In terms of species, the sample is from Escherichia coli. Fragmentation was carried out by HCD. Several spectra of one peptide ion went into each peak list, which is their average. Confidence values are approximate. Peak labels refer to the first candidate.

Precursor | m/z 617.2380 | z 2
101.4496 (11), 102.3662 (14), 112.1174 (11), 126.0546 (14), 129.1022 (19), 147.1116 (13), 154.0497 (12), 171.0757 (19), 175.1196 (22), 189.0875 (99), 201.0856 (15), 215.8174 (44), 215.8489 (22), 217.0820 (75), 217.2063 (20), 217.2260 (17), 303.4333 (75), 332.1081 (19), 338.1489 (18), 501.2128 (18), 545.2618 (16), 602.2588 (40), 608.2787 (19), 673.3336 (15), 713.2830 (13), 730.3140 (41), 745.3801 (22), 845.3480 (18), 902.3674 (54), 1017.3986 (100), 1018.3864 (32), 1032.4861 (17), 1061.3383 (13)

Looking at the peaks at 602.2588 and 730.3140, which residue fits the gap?
The spacing of 128.0552 matches glutamine (Q), whose residue mass is 128.0586.

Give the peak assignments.
175.1196: y1, 338.1489: y2, 501.2128: y3, 602.2588: y4, 730.3140: y5, 845.3480: y6, 902.3674: y7, 1017.3986: y8, 217.0820: b2, 332.1081: b3, 713.2830: y5-NH3, 189.0875: a2, 1018.3864: y8 isotope

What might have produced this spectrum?
SEDGDQTYM[Dioxidation]R (confidence 0.99)

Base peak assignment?
That's y8 at m/z 1017.3986, in other words the last 8 residues (DGDQTYMR), charge 1+.

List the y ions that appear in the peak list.
y1, y2, y3, y4, y5, y6, y7 and y8.

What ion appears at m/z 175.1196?
The peak at m/z 175.1196 comes from y1, that is, the last residue (R), charge 1+.

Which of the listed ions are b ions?
b2 and b3.